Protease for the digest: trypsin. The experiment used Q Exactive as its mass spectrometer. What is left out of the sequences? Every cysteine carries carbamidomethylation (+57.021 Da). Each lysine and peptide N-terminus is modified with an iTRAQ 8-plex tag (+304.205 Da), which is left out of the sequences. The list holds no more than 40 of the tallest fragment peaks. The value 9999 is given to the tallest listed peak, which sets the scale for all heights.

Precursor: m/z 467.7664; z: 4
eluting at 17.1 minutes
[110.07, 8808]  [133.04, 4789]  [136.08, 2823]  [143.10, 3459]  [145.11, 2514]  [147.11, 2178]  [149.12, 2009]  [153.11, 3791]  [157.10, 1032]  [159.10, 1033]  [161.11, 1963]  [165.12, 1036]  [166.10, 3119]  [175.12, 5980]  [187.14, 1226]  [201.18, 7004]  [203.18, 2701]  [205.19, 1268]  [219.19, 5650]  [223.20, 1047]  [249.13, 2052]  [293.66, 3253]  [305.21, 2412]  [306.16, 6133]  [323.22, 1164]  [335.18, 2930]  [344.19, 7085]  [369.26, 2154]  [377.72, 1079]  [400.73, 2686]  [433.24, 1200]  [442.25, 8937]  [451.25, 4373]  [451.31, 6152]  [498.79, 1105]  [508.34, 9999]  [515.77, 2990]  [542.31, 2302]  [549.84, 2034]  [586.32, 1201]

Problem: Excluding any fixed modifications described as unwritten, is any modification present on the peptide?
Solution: None to report.

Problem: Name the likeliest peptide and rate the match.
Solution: SGHTITLSCVGK
Match probability: 99%

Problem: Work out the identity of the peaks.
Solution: 110.07 (immonium H), 133.04 (immonium C(cam)), 157.10 (internal VG), 293.66 (b3++), 305.21 (whole tag), 335.18 (b4-H2O++), 344.19 (b4++), 400.73 (b5++), 442.25 (b6-H2O++), 451.25 (b6++), 451.31 (y1+), 498.79 (b7-H2O++), 508.34 (y2+), 586.32 (b3+)

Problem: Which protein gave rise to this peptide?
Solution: Putative complement factor h-like 2 (FHL2, A0A3Q9U3T1), residues 324 to 335.

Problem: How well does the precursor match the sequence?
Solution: The error is -4.4 ppm, given a calculated m/z of 467.7684.

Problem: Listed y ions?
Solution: y1 and y2.